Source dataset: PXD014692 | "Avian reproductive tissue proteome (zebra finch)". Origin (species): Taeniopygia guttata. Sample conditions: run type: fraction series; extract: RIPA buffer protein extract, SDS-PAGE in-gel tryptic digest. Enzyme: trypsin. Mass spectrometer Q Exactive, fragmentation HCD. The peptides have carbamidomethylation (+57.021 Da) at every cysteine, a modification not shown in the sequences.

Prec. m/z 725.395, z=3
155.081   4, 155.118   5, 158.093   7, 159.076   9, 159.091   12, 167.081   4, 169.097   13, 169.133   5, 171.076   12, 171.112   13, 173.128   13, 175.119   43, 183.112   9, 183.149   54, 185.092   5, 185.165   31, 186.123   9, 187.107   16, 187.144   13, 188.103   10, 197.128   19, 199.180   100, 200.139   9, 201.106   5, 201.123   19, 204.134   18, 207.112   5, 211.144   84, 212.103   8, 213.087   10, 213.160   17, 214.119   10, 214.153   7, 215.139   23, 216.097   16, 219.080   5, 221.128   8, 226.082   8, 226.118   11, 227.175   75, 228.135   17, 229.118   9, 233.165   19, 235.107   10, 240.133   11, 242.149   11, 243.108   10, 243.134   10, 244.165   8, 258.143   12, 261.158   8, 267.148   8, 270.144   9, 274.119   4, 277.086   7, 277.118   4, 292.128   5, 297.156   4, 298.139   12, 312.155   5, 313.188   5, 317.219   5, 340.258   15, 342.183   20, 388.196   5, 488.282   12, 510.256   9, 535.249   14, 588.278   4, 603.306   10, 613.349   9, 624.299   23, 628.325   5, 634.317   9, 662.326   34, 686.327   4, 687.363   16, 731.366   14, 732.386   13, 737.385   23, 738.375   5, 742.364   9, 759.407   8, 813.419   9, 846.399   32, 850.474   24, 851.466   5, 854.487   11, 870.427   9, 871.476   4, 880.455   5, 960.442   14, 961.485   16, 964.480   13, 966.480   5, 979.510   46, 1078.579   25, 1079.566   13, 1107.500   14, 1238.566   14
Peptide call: LIKEELQNQVELLNSFEK - confident
Chemical formula: C97H160N24O32
Share of listed intensity explained: 24%
Cleavages seen: 7 of 17
Assigned peaks: b3-H2O++ 169.133, a2 199.180, b2 227.175, y2-H2O 258.143, y4 510.256, y5 624.299, y6 737.385, y7 850.474, y8 979.510, y9 1078.579, b9-NH3 1079.566